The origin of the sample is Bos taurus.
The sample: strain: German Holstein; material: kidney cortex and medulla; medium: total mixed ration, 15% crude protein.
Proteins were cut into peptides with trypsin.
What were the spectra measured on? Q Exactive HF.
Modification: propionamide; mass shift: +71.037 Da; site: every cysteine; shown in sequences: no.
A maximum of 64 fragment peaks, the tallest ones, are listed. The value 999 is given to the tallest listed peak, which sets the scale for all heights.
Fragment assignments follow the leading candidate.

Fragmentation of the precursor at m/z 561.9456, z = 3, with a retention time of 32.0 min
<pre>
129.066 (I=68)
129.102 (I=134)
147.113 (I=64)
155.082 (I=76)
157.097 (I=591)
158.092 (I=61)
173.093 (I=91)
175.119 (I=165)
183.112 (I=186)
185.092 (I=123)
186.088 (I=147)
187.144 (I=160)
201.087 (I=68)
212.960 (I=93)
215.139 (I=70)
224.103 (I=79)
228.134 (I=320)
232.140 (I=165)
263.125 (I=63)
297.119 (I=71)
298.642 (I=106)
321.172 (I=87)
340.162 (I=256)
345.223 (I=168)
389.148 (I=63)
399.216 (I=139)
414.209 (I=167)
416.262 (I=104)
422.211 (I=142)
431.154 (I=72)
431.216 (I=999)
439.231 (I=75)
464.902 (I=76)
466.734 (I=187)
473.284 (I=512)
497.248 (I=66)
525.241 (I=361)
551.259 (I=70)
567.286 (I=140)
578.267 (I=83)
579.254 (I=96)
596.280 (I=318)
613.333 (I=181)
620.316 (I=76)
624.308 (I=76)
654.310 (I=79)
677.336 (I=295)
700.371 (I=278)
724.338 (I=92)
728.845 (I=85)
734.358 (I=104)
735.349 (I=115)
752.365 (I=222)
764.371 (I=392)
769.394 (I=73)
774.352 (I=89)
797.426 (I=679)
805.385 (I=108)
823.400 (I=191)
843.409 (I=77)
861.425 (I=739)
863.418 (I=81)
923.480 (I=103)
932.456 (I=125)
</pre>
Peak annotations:
* 129.07 = int GA
* 129.10 = a2
* 155.08 = int PG
* 157.10 = b2
* 158.09 = y1-NH3
* 175.12 = y1
* 185.09 = int PS
* 186.09 = int GQ
* 228.13 = b3
* 232.14 = y2
* 340.16 = int PGGQ
* 345.22 = y3
* 389.15 = int PSGM[Oxidation]
* 399.22 = y9-CH4SO++
* 416.26 = y4
* 422.21 = y9-H2O++
* 431.22 = y9++
* 439.23 = b6
* 466.73 = y10++
* 473.28 = y5
* 525.24 = int PGGQGQ
* 567.29 = b7
* 620.32 = y6
* 624.31 = b8
* 677.34 = y7
* 700.37 = y8-CH4SO
* 728.85 = y16++
* 734.36 = b9-H2O
* 735.35 = b9-NH3
* 752.37 = b9
* 764.37 = y8
* 797.43 = y9-CH4SO
* 805.39 = b10-H2O
* 823.40 = b10
* 843.41 = y9-H2O
* 861.43 = y9
* 932.46 = y10
Call: VGAPGGQGQAPSGM[Oxidation]GALGR
Probability correct: 99%
Modifications: oxidation on M14 | Molecular formula: C68H114N24O24S | Theoretical neutral mass: 1682.8159 Da | Intensity explained: 75% | Source protein: Solute carrier family 22 member 18 (SLC22A18, F1MWZ2) | Protein positions: 4-22 | Neutral mass: 1682.815 Da